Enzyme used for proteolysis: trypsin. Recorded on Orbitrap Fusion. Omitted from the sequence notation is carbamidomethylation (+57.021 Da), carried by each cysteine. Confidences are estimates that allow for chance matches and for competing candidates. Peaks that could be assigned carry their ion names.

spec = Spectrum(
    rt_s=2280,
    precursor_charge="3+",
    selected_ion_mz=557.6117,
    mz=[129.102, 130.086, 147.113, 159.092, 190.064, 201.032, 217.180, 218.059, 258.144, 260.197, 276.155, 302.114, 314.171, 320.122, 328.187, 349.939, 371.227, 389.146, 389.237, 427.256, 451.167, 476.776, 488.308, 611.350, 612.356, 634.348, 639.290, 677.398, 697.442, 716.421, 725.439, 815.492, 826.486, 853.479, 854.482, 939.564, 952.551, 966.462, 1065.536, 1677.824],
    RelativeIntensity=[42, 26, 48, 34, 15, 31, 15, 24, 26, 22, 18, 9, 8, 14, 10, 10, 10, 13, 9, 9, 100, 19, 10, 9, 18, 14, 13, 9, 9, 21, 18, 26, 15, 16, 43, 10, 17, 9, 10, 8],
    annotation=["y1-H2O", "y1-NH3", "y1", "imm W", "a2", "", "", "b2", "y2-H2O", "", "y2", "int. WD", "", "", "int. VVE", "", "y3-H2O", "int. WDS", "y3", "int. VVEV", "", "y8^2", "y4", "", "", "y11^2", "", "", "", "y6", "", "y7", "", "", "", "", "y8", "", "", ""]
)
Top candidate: GCWDSIHVVEVIEK
Probability: 99%
Mods: only the fixed ones
Elemental formula: C74H115N19O23S
Explained intensity: 51%
Measured neutral mass: 1669.813 Da
Order taken from the database: G1-C2, D4-I6, V9-E10